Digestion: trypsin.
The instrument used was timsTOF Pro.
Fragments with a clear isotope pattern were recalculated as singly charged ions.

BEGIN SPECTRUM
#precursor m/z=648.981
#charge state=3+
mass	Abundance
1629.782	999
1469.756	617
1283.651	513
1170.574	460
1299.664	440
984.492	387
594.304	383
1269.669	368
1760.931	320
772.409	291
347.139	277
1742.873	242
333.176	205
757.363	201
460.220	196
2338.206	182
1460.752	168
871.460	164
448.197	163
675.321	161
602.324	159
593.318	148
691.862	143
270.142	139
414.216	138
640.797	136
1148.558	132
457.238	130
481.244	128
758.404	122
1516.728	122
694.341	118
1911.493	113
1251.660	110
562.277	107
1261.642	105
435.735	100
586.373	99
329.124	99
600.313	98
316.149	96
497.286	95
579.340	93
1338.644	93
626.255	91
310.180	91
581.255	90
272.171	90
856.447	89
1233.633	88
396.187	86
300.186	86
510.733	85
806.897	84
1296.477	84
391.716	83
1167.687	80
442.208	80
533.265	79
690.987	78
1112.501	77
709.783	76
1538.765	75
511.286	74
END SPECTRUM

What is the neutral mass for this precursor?
1943.921 Da. Working: subtract the proton mass 1.00728 from the m/z, then multiply by 3.

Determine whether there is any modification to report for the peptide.
Yes, namely carbamidomethylation on C4.

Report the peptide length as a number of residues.
It has 15 residues.

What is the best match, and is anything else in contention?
{"DSLC[+57.0215]SVLWNLYHFYK": "firm, 99%"}

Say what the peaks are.
ion	m/z
y2	310.180
b3	316.149
internal-C[+57.0215]SV	347.139
internal-LWN	414.216
y6^2	435.735
internal-YHF	448.197
y3	457.238
internal-LC[+57.0215]SV	460.220
y4	594.304
y10^2	691.862
y5	757.363
y12-NH3^2	806.897
y7	984.492
y8	1170.574
y9	1283.651
y11	1469.756
y12	1629.782
y13	1742.873

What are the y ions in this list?
y2, y3, y4, y5, y6, y7, y8, y9, y10, y11, y12 and y13.

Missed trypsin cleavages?
No site was missed.